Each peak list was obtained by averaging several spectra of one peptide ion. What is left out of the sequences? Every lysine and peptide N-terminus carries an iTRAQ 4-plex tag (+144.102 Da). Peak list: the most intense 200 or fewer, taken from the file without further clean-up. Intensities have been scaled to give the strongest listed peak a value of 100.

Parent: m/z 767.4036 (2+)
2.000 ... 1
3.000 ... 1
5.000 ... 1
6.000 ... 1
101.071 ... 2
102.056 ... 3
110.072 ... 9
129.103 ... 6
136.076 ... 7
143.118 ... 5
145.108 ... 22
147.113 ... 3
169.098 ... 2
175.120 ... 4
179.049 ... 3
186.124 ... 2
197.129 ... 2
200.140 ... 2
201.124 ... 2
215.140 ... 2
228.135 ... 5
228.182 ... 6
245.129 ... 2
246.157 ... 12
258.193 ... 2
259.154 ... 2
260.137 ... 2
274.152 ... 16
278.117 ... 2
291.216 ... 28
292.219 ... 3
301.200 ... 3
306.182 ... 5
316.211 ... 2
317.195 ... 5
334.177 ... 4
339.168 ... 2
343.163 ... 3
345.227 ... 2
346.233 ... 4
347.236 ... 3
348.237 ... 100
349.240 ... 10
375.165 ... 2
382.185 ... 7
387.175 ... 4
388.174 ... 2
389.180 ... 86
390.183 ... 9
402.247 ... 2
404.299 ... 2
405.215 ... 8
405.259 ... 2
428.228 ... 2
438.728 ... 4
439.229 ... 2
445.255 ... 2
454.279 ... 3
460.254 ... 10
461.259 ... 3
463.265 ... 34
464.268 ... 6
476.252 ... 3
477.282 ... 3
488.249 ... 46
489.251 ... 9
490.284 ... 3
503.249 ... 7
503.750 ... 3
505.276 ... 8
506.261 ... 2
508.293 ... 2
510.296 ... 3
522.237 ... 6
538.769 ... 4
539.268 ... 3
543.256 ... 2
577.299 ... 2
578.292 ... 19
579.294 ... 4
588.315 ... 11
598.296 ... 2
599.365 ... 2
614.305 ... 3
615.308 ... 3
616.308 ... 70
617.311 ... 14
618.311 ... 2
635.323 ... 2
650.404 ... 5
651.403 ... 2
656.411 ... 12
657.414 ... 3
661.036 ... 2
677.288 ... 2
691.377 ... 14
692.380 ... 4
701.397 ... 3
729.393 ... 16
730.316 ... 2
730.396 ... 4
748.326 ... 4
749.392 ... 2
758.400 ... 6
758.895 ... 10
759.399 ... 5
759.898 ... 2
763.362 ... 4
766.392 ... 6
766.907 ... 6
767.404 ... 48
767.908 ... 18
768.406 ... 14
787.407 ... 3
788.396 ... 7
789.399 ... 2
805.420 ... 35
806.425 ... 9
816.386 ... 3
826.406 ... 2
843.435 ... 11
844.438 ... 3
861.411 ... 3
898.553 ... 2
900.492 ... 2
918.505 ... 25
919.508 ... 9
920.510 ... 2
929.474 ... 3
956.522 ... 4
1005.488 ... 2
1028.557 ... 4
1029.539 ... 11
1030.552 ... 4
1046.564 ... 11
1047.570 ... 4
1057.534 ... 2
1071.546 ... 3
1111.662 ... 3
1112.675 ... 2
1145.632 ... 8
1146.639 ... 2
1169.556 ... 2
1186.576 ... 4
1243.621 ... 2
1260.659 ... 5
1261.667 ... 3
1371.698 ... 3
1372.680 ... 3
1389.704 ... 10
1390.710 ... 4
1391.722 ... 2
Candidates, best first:
* EDVQINLDDGK (prob. 99%)
Mods: only the fixed ones
Calculated monoisotopic mass: 1532.7926 Da
Matched intensity: 75%
Bonds covered: 10 of 10
Order not fixed by the main ion series: none
Matched peaks:
m/z 348.24: y2
m/z 389.18: b2
m/z 616.31: b4
m/z 767.40: prec^2
m/z 488.25: b3
m/z 805.42: y6
m/z 463.27: y3
m/z 291.22: y1
m/z 918.51: y7
m/z 145.11: intact tag
m/z 578.29: y4
m/z 767.91: prec^2 13C
m/z 274.15: b1
m/z 729.39: b5
m/z 691.38: y5
m/z 617.31: b4 13C
m/z 768.41: prec^2 13C2
m/z 246.16: a1
m/z 588.32: a4
m/z 1029.54: y8-NH3
m/z 843.44: b6
m/z 1046.56: y8
m/z 349.24: y2 13C
m/z 758.90: prec-NH3^2
m/z 460.25: a3
m/z 489.25: b3 13C
m/z 806.43: y6 13C
m/z 390.18: b2 13C
m/z 919.51: y7 13C
m/z 1145.63: y9
m/z 788.40: y6-NH3
m/z 758.40: prec-H2O^2
m/z 464.27: y3 13C
m/z 1260.66: y10
m/z 228.14: int(VQ)
m/z 759.40: prec-NH3^2 13C
m/z 579.29: y4 13C
m/z 692.38: y5 13C
m/z 730.40: b5 13C
m/z 1186.58: b9
m/z 1047.57: y8 13C
m/z 1030.55: y8-NH3 13C
m/z 956.52: b7
m/z 1028.56: y8-H2O
m/z 1071.55: b8
m/z 844.44: b6 13C
m/z 461.26: a3 13C
m/z 292.22: y1 13C
m/z 787.41: y6-H2O
m/z 102.06: imm(E)
m/z 1261.67: y10 13C
m/z 701.40: a5
m/z 343.16: int(DVQ)
m/z 618.31: b4 13C2
m/z 445.26: y3-H2O
m/z 1146.64: y9 13C
m/z 759.90: prec-NH3^2 13C2
m/z 920.51: y7 13C2
m/z 101.07: imm(Q)
m/z 789.40: y6-NH3 13C
m/z 900.49: y7-H2O
m/z 598.30: b4-H2O
m/z 200.14: int(VQ-CO)
m/z 1169.56: b9-NH3
m/z 826.41: b6-NH3

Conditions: The specimen is from Plasmodium falciparum. MS/MS fragmentation: HCD.